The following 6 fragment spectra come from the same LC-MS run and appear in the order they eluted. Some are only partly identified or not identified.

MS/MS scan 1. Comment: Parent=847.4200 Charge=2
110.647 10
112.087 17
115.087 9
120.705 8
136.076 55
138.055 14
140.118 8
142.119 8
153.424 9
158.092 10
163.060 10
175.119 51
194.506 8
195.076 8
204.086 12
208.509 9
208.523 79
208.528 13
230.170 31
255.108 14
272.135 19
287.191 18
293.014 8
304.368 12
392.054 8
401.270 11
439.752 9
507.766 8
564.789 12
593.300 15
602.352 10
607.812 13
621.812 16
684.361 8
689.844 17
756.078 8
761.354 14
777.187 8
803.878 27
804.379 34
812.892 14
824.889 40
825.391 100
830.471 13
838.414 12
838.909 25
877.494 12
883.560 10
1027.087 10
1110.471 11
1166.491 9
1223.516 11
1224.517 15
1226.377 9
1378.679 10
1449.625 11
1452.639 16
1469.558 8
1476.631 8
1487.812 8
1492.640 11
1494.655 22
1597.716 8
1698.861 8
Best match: no peptide assigned

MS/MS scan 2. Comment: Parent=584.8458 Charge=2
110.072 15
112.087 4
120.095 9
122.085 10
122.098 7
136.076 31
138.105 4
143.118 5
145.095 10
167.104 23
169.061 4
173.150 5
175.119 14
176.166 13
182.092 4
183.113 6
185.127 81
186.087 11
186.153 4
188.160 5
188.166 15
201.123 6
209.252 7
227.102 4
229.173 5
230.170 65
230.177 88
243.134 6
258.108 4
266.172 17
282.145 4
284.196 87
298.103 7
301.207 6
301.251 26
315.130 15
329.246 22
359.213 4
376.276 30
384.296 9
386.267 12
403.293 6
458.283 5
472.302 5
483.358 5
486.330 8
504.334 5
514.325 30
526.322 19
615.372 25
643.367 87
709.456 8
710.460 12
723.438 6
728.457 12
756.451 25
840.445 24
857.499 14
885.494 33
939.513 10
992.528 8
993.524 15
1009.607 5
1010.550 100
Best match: unknown

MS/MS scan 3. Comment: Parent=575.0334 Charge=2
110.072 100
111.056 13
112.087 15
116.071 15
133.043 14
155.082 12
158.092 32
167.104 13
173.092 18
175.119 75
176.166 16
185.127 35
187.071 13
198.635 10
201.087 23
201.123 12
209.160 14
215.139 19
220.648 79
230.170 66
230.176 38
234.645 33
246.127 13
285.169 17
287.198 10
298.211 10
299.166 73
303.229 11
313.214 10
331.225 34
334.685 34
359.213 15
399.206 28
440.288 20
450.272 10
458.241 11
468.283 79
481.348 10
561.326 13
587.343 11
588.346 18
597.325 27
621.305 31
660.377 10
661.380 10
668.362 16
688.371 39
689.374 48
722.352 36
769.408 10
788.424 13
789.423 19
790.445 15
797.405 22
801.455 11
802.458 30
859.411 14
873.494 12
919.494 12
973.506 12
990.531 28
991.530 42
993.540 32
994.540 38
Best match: no reliable match

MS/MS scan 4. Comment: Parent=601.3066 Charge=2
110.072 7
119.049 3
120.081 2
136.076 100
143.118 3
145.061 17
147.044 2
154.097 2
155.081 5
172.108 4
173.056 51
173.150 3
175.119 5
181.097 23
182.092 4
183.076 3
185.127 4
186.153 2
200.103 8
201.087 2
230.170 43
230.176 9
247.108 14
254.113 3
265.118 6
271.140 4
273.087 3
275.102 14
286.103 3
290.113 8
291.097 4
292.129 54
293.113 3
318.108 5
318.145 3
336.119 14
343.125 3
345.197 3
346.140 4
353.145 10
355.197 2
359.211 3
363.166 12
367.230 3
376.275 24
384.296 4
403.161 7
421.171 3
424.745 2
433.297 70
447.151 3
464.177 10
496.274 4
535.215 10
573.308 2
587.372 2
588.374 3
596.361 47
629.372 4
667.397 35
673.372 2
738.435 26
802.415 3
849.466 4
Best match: unassigned

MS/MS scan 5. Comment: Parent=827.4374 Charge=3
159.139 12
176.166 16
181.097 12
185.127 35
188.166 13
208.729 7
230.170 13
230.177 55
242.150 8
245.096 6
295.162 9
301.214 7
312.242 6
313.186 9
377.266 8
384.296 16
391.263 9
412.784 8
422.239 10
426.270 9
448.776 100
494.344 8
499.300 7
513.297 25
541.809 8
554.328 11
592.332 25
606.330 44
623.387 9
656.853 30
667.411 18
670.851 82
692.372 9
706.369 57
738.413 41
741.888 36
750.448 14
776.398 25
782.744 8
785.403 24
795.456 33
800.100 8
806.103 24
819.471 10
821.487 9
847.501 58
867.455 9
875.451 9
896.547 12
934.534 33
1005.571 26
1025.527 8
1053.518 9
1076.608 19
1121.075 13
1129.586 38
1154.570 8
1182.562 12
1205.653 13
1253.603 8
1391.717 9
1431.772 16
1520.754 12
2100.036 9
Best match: unknown

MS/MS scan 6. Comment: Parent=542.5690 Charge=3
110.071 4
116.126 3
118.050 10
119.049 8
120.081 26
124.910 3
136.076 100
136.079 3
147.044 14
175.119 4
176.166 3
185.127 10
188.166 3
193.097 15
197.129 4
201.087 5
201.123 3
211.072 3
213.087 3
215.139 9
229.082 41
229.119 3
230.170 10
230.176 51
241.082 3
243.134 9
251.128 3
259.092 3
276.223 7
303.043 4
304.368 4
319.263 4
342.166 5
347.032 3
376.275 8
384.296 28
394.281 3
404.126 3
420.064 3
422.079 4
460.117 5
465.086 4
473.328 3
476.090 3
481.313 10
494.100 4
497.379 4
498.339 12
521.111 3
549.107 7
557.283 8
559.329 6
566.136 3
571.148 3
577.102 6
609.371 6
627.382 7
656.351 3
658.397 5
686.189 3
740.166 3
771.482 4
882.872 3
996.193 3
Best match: unassigned

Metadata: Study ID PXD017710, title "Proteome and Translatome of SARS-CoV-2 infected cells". Species: Homo sapiens. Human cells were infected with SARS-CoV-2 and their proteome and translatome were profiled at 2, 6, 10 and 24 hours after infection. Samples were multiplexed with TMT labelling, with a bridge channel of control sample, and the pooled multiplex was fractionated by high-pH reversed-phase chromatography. Methanol/chloroform precipitation, urea lysis, LysC/trypsin digestion, C18 SepPak desalting, TMT labelling, pooling, high-pH reversed-phase fractionation (8 fractions); Q Exactive HF. Conditions of this sample: run type: fraction series; material: cells; fraction: 2. Digest: trypsin. Precursors were fragmented using HCD; instrument: Q Exactive HF.